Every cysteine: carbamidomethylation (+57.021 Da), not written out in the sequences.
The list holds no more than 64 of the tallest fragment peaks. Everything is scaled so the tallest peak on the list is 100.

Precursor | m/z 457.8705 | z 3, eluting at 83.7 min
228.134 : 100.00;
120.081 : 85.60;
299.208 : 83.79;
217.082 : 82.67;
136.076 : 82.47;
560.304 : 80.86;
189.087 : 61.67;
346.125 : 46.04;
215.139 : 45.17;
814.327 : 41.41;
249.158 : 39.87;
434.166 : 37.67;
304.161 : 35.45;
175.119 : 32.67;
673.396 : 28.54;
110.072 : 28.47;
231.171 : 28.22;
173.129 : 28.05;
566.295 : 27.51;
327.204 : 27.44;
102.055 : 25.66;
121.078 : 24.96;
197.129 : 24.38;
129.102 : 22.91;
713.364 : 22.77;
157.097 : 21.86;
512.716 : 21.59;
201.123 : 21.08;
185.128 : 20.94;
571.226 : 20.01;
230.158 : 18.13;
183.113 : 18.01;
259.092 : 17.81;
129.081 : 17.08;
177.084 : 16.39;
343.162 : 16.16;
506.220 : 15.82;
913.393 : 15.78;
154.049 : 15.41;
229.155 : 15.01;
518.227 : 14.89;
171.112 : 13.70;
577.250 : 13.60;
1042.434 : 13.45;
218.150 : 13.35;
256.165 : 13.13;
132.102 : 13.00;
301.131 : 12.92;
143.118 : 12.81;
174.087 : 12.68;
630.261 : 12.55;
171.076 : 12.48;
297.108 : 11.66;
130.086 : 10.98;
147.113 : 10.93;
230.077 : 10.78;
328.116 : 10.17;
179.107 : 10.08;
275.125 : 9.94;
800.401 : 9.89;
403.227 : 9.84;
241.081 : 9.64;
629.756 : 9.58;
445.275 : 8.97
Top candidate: LSEEVGWHHYD
Estimated probability: 99%
Elemental formula: C62H82N16O20 | Calculated monoisotopic mass: 1370.5891 Da | Share of listed intensity explained: 27% | Measured neutral mass: 1370.590 Da | Peptide ends: one end was not made by the enzyme | Residues the ladder does not order: G6-W7, Y10-D11
Identified fragments: 102.055 E immonium; 110.072 H immonium; 136.076 Y immonium; 173.129 a2; 183.113 b2-H2O; 201.123 b2; 297.108 y2; 328.116 int. SEE-H2O; 346.125 int. SEE; 434.166 y3; 512.716 y8-H2O(2+); 518.227 int. GWHH; 571.226 y4; 629.756 y10(2+); 630.261 y10(2+) iso1; 814.327 y6; 913.393 y7; 1042.434 y8

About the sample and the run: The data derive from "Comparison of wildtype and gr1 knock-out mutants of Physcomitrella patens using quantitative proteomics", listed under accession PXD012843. The origin of the sample is Physcomitrium patens. 15N metabolic labelling of protonema, mill homogenisation, SDS extraction, FASP tryptic digestion; nanoLC C18 50 cm gradient on Q Exactive Plus, positive mode, top-12 HCD data-dependent acquisition. The sample: material: protonema; treatment: high light; time: 1 h; mixed genotypes: wild type background (plastid roGFP2 sensor line) and gr1 knockout. Digestion protease: trypsin. Tandem mass spectra were obtained by HCD.